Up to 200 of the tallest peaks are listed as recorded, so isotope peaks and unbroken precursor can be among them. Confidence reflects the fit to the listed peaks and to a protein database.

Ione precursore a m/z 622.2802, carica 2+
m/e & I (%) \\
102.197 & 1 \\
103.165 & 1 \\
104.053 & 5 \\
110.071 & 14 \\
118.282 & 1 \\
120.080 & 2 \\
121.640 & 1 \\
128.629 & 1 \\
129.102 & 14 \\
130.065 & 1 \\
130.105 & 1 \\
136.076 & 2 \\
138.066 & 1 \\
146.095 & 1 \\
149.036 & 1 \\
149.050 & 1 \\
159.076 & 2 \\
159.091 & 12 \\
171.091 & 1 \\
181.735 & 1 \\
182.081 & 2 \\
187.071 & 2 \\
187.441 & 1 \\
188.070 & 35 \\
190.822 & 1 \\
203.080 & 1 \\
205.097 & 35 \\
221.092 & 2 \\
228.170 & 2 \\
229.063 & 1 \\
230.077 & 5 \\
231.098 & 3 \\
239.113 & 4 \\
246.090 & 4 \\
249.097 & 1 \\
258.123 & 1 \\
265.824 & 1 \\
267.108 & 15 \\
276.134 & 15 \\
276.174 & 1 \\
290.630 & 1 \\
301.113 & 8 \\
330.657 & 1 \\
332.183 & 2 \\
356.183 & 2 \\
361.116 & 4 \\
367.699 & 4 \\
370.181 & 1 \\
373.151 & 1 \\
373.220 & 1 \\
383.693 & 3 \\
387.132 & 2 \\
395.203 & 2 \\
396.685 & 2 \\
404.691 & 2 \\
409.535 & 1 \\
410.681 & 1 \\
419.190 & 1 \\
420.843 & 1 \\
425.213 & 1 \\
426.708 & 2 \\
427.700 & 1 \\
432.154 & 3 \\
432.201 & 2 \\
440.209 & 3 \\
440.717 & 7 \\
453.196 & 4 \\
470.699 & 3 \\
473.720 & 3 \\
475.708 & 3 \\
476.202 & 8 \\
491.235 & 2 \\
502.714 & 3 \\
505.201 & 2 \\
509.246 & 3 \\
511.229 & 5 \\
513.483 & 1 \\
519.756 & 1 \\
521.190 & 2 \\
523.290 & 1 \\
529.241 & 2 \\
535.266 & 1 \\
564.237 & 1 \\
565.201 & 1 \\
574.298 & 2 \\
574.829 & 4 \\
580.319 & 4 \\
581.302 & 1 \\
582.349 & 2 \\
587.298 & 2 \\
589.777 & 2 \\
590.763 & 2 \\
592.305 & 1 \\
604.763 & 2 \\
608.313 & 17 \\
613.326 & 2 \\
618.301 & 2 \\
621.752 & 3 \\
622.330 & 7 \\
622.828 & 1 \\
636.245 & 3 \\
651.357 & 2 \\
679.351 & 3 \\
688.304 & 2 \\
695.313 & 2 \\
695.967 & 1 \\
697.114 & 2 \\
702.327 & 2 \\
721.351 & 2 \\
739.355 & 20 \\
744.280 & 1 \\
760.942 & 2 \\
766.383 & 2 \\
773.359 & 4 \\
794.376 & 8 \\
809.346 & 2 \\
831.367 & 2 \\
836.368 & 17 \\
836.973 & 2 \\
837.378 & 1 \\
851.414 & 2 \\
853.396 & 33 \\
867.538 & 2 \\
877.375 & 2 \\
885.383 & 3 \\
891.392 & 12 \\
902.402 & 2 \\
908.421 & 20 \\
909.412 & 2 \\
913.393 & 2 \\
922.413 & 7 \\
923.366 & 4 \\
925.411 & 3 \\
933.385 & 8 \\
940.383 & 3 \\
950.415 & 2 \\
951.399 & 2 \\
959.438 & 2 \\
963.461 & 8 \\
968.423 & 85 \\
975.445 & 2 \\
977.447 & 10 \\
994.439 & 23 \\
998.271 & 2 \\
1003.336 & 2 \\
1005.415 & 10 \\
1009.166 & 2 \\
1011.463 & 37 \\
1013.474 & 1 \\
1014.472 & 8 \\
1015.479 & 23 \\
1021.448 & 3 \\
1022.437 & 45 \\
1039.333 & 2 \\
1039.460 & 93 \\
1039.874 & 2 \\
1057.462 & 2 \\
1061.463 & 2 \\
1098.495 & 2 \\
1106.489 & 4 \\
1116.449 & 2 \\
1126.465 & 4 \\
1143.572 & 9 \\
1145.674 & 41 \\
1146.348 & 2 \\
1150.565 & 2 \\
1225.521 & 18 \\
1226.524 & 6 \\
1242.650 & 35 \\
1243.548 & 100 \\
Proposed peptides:
1) HEKNVMNDAW | 0.99
Mods: none
Precursor mass error: +0.6 ppm
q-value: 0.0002
Protein match: Insulin-degrading enzyme (IDE, P14735)
Location: 190-199
Species: Homo sapiens
Residues the ladder does not order: none
Fragment assignments: 104.053: imm(M), 110.071: imm(H), 159.076: int DA-CO, 159.091: imm(W), 187.071: int DA, 205.097: y1, 230.077: int ND, 239.113: a2, 246.090: int MN, 249.097: b2-H2O, 258.123: y2-H2O, 267.108: b2, 276.134: y2, 301.113: int NDA, 361.116: int MND, 370.181: b6 2+, 373.151: y3-H2O, 395.203: b3, 432.154: int MNDA, 475.708: b8-H2O 2+, 476.202: b8-NH3 2+, 491.235: b4-H2O, 505.201: y4, 509.246: b4, 511.229: b9-H2O 2+, 580.319: a5, 608.313: b5, 636.245: y5, 721.351: b6-H2O, 739.355: b6, 836.368: b7-NH3, 837.378: b7-NH3 isotope, 853.396: b7, 950.415: b8-H2O, 951.399: b8-NH3, 959.438: y8-H2O, 968.423: b8, 977.447: y8, 1011.463: a9, 1021.448: b9-H2O, 1022.437: b9-NH3, 1039.460: b9, 1106.489: y9, 1243.548: prec

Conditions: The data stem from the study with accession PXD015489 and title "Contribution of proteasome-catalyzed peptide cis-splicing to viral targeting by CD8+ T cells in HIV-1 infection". Origin (species): Homo sapiens. Sample details: strain: C8166; material: T cell line cells; treatment: HIV-1 IIIB infection; extract: HLA class I-bound peptides (W6/32 immunoprecipitation). Proteolytic digestion was not part of the sample preparation. Spectra from Orbitrap Fusion Lumos.